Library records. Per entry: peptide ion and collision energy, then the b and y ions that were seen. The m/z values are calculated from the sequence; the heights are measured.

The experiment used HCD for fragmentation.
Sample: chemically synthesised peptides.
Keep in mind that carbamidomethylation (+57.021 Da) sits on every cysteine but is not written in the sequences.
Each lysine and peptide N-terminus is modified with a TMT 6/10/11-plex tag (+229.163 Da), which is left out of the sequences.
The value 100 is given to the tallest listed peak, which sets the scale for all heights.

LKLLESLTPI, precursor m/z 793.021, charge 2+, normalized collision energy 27
678.947[100] "b(8)++"
229.155[29] "y(2)"
628.423[15] "b(7)++"
1356.887[8] "b(8)"
330.202[5] "y(3)"
528.365[3] "b(5)++"
571.881[3] "b(6)++"
1255.839[2] "b(7)"

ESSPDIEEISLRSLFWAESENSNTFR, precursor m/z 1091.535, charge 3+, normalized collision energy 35
745.357[100] "b(5)"
1264.624[79] "y(21)++"
1116.526[49] "b(8)"
533.277[47] "b(3)"
175.119[46] "y(1)"
359.213[46] "b(1)"
954.428[44] "y(8)"
987.483[38] "b(7)"
1060.049[38] "b(16)++"
1079.040[38] "y(18)++"
1154.507[35] "y(10)"
738.353[31] "y(6)"
1143.561[31] "y(19)++"
446.245[29] "b(2)"
858.441[29] "b(6)"
967.009[29] "b(15)++"
1370.664[29] "y(23)++"
1160.089[28] "b(18)++"
1340.587[28] "y(11)"
1457.696[27] "y(25)++"
793.417[22] "b(12)++"
1083.470[22] "y(9)"
1268.126[19] "b(20)++"
1487.655[19] "y(12)"
893.475[18] "b(14)++"
1095.568[18] "b(17)++"
1229.610[17] "b(9)"
1687.771[15] "y(14)"
1549.743[14] "b(25)++"
624.310[13] "y(5)"
322.187[12] "y(2)"
1325.148[10] "b(21)++"
1022.498[9] "y(17)++"
1316.642[9] "b(10)"
423.235[8] "y(3)"
836.933[8] "b(13)++"
978.982[8] "y(16)++"
1203.605[8] "b(19)++"
1208.082[8] "y(20)++"
1600.739[8] "y(13)"
537.278[6] "y(4)"
1425.685[6] "b(23)++"
867.396[5] "y(7)"
1322.138[5] "y(22)++"
1368.664[5] "b(22)++"
922.440[4] "y(15)++"
1476.209[4] "b(24)++"

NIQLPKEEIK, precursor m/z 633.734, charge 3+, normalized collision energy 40
585.356[100] "b(3)"
344.213[93] "b(1)"
601.381[86] "y(6)++"
376.276[53] "y(1)"
457.297[48] "b(2)"
698.440[44] "b(4)"
489.360[29] "y(2)"
705.922[23] "b(8)++"
657.924[22] "y(7)++"
618.402[20] "y(3)"
747.445[16] "y(4)"
721.953[14] "y(8)++"
1201.756[14] "y(6)"
576.879[12] "b(6)++"
778.495[12] "y(9)++"
641.400[11] "b(7)++"
762.464[5] "b(9)++"
552.855[4] "y(5)++"
795.493[2] "b(5)"
1104.703[2] "y(5)"
1314.840[2] "y(7)"

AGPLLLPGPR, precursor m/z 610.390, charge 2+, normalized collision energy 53
358.229[100] "b(2)"
568.366[89] "b(4)"
301.207[74] "b(1)"
426.246[43] "y(4)"
175.119[40] "y(1)"
272.172[24] "y(2)"
681.450[22] "b(5)"
455.282[21] "b(3)"
383.253[10] "y(7)++"
270.169[7] "y(5)++"
329.193[7] "y(3)"
539.330[6] "y(5)"
652.414[5] "y(6)"
919.572[3] "y(9)"
794.534[2] "b(6)"
862.551[2] "y(8)"
765.498[1] "y(7)"

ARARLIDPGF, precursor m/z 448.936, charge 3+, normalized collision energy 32
513.325[100] "b(7)++"
320.160[33] "y(3)"
166.086[22] "y(1)"
590.362[13] "b(9)++"
455.811[12] "b(6)++"
342.727[8] "b(4)++"
223.108[7] "y(2)"
399.269[3] "b(5)++"
561.851[3] "b(8)++"
229.158[2] "b(2)++"